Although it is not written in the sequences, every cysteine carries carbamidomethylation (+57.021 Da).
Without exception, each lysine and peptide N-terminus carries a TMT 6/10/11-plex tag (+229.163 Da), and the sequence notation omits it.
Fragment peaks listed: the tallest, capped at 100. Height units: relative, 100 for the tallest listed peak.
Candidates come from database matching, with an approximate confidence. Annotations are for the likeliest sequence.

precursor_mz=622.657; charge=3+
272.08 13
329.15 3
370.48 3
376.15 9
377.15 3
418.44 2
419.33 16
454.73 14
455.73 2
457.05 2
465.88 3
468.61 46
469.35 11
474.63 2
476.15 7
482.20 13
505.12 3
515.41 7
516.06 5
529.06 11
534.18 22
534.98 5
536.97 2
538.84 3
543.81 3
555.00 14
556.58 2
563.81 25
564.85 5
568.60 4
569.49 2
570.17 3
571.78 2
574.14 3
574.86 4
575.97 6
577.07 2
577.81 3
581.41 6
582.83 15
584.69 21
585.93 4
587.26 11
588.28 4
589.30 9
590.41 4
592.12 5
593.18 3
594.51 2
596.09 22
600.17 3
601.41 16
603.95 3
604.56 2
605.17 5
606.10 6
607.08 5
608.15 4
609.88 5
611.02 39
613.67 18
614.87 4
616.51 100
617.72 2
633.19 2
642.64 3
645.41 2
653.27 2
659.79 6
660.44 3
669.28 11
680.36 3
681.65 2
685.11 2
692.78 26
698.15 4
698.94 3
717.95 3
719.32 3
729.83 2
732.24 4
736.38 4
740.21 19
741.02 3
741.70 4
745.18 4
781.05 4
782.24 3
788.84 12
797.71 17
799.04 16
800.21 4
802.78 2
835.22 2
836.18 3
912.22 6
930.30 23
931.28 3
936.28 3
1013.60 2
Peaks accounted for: parent-H2O+++ at 616.51 | b7++ at 468.61 | b11++ at 692.78 | y10++ at 563.81 | y8 at 930.30 | b8++ at 534.18 | b9++ at 584.69 | b5 at 740.21 | b13++ at 797.71 | y4 at 482.20 | y2 at 272.08 | b13-H2O++ at 788.84 | y12++ at 669.28 | b3 at 529.06 | y6 at 698.15 | b5 13C at 741.02 | b7 at 936.28 | y8 13C at 931.28
Rank 1: SPDPNPVMTDTPIPR, firm, 99%
Molecular formula: C78[13C]4H133N20[15N]O26S
Explained intensity: 45%
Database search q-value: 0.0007
Protein: Neogenin (Neo1, P97798)
Position in protein: 1209-1223
Protein's organism: Mus musculus
Measured neutral mass: 1864.949 Da
Order not shown by the fragments: S1-D3, P4-N5, P6-V7, D10-T11, P12-I13, P14-R15

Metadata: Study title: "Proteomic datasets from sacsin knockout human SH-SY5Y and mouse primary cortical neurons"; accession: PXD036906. Derived from Mus musculus. Peptides were produced with trypsin as the protease. Ions fragmented via CID. Fragment masses are of low resolution, good to about 0.5 m/z.